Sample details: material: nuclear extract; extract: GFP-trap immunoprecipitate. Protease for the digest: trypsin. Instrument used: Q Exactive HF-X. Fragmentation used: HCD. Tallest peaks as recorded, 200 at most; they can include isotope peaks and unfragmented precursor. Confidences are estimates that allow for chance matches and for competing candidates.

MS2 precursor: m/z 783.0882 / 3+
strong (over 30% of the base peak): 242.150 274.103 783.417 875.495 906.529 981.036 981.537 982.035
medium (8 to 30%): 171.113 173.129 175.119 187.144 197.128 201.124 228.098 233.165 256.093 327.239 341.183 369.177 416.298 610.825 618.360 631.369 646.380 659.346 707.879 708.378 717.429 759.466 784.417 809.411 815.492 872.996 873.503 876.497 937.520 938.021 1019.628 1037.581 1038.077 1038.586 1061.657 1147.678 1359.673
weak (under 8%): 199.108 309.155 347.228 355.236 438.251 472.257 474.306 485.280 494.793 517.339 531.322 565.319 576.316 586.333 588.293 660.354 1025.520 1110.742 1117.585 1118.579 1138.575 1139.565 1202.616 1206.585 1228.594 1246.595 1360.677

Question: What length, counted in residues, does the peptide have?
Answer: Residues: 22.

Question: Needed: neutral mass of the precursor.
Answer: 2346.243 Da, where the mass equals 3 times (m/z − 1.00728).

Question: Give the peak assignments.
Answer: 175.119 y1 +R, 416.298 y3 +KL, 531.322 y4 +D, 618.360 y5 +S, 717.429 y6 +V, 875.495 y8 +SA, 438.251 y8²⁺, 494.793 y9²⁺ +I, 815.492 y15²⁺, 872.996 y16²⁺ +D, 937.520 y17²⁺ +E, 981.036 y18²⁺ +S, 1037.581 y19²⁺ +I, 274.103 b3 +DGT, 1246.595 b12, 1359.673 b13 +L, 586.333 y11-NH3²⁺, 256.093 b3-H2O, 369.177 b4-H2O, 1228.594 b12-H2O, 171.113 internal-AV, 173.129 internal-IS-CO, 201.124 internal-IS, 873.503 y16²⁺ M+1, 876.497 y8 M+1, 938.021 y17²⁺ M+1, 981.537 y18²⁺ M+1, 982.035 y18²⁺ M+2, 1038.077 y19²⁺ M+1, 1038.586 y19²⁺ M+2, 1360.677 b13 M+1

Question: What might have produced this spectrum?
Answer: DGTISEDTIRASLISAVSDKLR (very strong)

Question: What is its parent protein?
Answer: Tumor susceptibility gene 101 protein (Tsg101, Q61187), residues 219 to 240.